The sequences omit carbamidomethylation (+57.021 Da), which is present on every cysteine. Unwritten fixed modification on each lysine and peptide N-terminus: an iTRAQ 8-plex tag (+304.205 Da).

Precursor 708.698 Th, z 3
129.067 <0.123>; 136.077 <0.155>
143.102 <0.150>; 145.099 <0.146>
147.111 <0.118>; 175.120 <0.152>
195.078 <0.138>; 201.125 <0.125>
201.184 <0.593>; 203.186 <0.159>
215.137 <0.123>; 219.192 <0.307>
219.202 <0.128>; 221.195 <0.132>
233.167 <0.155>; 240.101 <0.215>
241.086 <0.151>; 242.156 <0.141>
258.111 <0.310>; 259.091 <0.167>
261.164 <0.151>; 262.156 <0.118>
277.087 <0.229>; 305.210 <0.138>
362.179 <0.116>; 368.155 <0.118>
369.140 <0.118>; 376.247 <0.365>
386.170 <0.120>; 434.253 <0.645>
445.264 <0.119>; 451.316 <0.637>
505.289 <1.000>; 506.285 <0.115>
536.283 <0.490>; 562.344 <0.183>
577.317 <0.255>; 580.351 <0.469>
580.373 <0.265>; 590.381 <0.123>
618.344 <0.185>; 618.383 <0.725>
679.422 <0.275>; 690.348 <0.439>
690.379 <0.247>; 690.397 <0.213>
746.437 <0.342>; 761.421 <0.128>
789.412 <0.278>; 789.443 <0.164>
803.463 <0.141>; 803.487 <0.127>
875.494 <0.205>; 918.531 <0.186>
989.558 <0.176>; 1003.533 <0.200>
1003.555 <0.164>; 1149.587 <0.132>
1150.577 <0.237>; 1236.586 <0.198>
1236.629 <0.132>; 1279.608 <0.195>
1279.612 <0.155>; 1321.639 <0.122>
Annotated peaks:
* 175.12 = y1 +R
* 262.16 = y2 +S
* 577.32 = y5 +IMA
* 690.40 = y6 +I
* 803.49 = y7 +I
* 918.53 = y8 +D
* 989.56 = y9 +A
* 1149.59 = y10 +C
* 1236.63 = y11 +S
* 376.25 = b1 +A
* 536.28 = b2 +C
* 690.35 = b4 +PG
* 789.41 = b5 +V
* 1321.64 = b10
Rank 1: ACPGVVSCADIIIMASR
Certainty: high, 99%
Could also be: nothing close
Modifications: only the fixed ones
Intensity explained: 21%
Cleavages seen: 13 of 16
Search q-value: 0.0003
Observed mass: 2123.072 Da
Stretches of unproven order: P3-G4, I13-A15

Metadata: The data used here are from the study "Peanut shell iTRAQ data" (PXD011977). The material is from Arachis hypogaea. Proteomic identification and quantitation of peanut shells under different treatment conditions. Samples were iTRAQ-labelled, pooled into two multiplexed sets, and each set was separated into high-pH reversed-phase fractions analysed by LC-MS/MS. Digested with trypsin. Acquisition was done on TripleTOF 5600.